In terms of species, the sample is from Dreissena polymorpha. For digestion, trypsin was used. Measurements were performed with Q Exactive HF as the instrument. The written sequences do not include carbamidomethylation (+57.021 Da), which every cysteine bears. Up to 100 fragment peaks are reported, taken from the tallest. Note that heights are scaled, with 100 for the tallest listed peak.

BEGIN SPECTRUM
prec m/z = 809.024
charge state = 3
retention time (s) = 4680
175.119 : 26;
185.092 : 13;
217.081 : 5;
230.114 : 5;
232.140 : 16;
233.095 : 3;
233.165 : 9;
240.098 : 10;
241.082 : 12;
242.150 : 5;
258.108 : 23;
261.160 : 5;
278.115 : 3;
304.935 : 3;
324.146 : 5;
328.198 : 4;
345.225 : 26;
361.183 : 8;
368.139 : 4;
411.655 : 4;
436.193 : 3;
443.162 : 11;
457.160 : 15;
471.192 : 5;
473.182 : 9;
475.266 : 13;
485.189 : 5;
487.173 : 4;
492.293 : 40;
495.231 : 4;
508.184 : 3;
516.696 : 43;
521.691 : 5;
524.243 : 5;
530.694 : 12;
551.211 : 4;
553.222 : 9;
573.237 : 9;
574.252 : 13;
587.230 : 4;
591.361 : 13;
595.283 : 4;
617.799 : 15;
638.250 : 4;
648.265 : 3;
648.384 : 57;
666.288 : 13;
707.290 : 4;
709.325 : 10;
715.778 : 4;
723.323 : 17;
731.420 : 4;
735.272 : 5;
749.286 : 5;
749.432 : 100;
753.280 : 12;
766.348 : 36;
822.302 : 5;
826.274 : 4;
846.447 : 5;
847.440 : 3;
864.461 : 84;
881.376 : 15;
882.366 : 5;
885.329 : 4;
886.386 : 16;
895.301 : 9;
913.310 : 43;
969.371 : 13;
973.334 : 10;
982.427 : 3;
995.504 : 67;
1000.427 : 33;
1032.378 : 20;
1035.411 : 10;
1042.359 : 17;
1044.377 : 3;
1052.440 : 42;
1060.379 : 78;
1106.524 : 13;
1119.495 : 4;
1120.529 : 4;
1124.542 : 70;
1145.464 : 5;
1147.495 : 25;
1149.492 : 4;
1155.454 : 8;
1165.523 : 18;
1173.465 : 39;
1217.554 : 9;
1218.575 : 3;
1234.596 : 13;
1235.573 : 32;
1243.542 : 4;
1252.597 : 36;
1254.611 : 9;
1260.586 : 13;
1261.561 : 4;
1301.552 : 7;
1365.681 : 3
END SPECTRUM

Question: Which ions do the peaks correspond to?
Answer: y1 +R at 175.12; y3 +GI at 345.23; y4 +F at 492.29; y5 +V at 591.36; y6 +G at 648.38; y7 +T at 749.43; y8 +D at 864.46; y9 +M at 995.50; y10 +E at 1124.54; y11 +Q at 1252.60; y12 +I at 1365.68; b2 +SP at 185.09; b7 at 638.25; b8 +D at 753.28; b9 +C at 913.31; b9(2+) at 457.16; b10 +F at 1060.38; b10(2+) at 530.69; b11 +I at 1173.47; b11(2+) at 587.23; b13(2+) +QE at 715.78; y3-NH3 at 328.20; y4-NH3 at 475.27; y7-H2O at 731.42; y8-H2O at 846.45; y8-NH3 at 847.44; y10-H2O at 1106.52; y11-H2O at 1234.60; y11-NH3 at 1235.57; y11-H2O(2+) at 617.80; b8-H2O at 735.27; b8-H2O(2+) at 368.14; b9-H2O at 895.30; b10-H2O at 1042.36; b10-H2O(2+) at 521.69; b11-H2O at 1155.45; a10 at 1032.38; a11 at 1145.46; DT internal at 217.08; QE-CO internal at 230.11; FI-CO internal at 233.17; QE-H2O internal at 240.10; IQ internal at 242.15; QE internal at 258.11; FI internal at 261.16; PSGGH internal at 436.19

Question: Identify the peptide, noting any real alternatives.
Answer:
* SPSGGHDDCFIQEMDTGVFGIR	confident, 99%